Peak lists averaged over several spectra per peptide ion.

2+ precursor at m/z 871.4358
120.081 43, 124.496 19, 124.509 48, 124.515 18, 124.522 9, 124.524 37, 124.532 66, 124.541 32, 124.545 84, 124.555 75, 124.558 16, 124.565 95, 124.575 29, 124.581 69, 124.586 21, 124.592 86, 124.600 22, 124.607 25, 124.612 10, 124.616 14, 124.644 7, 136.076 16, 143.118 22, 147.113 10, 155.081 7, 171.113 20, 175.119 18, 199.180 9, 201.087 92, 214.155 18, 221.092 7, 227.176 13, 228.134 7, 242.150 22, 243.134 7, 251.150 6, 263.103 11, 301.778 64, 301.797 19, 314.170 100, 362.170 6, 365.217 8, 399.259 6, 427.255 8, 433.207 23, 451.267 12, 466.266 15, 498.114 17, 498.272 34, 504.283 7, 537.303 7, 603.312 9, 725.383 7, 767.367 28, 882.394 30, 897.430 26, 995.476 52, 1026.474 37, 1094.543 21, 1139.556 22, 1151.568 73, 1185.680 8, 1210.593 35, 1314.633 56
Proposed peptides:
1. GLFDVAIEGDSTATAFK | 99%
Modifications: none
Explained intensity: 15%
Bond coverage: 11 of 16
Organism: Escherichia coli
Stretches of unproven order: G1-L2, F3-D4, G9-D10, S11-T12, A15-F16
Peak labels: imm F = 120.081, a2 = 143.118, y1 = 147.113, b2 = 171.113, y3 = 365.217, b4 = 433.207, y4 = 466.266, y5 = 537.303, b6 = 603.312, y7 = 725.383, y9 = 897.430, y10 = 1026.474, y11 = 1139.556, y12 = 1210.593

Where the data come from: Taxon: Escherichia coli. Fragmentation used: HCD.